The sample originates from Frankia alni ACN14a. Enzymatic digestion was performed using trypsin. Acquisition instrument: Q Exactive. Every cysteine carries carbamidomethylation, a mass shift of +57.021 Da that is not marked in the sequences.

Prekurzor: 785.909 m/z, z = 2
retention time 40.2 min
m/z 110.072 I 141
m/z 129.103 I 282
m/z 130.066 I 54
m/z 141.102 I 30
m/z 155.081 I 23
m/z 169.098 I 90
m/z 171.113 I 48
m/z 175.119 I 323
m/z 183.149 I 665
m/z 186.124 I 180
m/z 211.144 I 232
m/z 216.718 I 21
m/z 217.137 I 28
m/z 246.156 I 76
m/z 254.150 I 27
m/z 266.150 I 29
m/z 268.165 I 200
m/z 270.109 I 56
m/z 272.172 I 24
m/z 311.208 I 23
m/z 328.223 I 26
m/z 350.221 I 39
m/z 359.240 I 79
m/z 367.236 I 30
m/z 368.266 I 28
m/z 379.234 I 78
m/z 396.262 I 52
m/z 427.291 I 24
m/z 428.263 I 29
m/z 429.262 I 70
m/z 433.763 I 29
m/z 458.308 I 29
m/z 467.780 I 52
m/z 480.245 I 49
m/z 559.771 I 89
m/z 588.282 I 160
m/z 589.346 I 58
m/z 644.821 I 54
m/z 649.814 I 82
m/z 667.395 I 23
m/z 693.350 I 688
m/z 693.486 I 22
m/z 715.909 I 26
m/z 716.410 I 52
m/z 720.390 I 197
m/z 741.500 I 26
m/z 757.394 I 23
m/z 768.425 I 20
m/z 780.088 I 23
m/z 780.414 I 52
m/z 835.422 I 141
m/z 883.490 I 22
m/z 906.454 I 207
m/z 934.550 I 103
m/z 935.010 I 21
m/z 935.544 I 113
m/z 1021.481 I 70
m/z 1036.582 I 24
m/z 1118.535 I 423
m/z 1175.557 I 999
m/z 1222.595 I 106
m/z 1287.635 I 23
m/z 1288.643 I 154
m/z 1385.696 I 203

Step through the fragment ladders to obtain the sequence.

For the precursor at m/z 785.909 in charge state 2+, the neutral mass is 1569.803 Da.

The y ions, taken from the C-terminus, build up from water plus a proton (19.018):
y1 175.119: +156.101 = R
y2 246.156: +71.037 = A
y3 359.240: +113.084 = L/I
y4 458.308: +99.068 = V
y5 589.346: +131.038 = M
y6 720.390: +131.044 = M
y7 835.422: +115.032 = D
y8 906.454: +71.032 = A
y9 1021.481: +115.027 = D
y10 1118.535: +97.054 = P
y11 1175.557: +57.022 = G
y12 1288.643: +113.086 = L/I
y13 1385.696: +97.053 = P
From: last y ion; to: whole peptide (MH+); difference: 185.11 = perhaps G + K (order unknown)

b series read N-terminus first; origin at a proton (1.007):
b2 186.124: +185.117 = perhaps G + K (order unknown)
b4 396.262: +210.138 = perhaps L/I + P (order unknown)

Partial sequence: [gap 185.117]PLGPDADMMVLAR. L is written for L/I.

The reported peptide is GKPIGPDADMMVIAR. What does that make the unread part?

The gap of 185.117 is GK, calculated 185.116.
Peptide mass: 1569.801 Da (calculated).

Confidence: 99%
Fragment matches: 155.081: internal GP, 169.098: b2-NH3, 171.113: internal IG, 175.119: y1, 183.149: internal PI-CO, 186.124: b2, 211.144: internal PI, 246.156: y2, 266.150: b3-NH3, 268.165: internal PIG, 270.109: internal GPD, 359.240: y3, 368.266: a4, 379.234: b4-NH3, 396.262: b4, 458.308: y4, 480.245: internal PIGPD, 559.771: y10^2, 588.282: y11^2, 589.346: y5, 644.821: y12^2, 693.350: y13^2, 720.390: y6, 757.394: y14^2, 835.422: y7, 906.454: y8, 1021.481: y9, 1118.535: y10, 1175.557: y11, 1288.643: y12, 1385.696: y13